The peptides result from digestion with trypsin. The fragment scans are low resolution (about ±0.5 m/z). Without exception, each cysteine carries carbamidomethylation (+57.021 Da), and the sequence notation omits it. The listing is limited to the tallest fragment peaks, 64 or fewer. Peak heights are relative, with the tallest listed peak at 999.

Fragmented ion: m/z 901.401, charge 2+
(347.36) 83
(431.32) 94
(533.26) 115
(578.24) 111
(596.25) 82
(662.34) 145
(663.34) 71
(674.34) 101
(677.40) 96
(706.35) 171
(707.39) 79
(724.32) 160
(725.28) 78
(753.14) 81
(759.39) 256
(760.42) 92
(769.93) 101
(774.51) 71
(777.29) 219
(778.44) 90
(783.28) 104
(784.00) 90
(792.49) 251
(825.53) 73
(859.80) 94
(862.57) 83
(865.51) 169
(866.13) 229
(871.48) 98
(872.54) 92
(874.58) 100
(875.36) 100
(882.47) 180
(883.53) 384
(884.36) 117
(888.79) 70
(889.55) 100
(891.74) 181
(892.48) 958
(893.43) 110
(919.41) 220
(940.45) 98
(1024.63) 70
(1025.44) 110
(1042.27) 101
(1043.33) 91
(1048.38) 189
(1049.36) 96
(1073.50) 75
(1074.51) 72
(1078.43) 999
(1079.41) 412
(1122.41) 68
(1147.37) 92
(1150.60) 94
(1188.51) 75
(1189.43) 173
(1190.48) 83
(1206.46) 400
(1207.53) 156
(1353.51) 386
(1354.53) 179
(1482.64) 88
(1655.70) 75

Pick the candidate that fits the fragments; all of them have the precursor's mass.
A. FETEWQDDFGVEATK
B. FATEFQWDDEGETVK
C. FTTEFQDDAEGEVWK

(B)
A count of matched b and y ions gives 3 for A, 15 for B and 4 for C.

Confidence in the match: confident
Annotation: {"y5": 533.26, "y6": 662.34, "y7": 777.29, "y9": 1078.43, "y10": 1206.46, "y11": 1353.51, "y11++": 677.40, "y12": 1482.64, "y13++": 792.49, "b5": 596.25, "b6": 724.32, "b8": 1025.44, "b14": 1655.70, "y8-NH3": 875.36, "y10-H2O": 1188.51, "y10-NH3": 1189.43, "b5-H2O": 578.24, "b6-H2O": 706.35, "b9-H2O": 1122.41, "y6 13C": 663.34, "b6 13C": 725.28, "y7 13C": 778.44, "y9 13C": 1079.41, "y10-NH3 13C": 1190.48, "y10 13C": 1207.53, "y11 13C": 1354.53}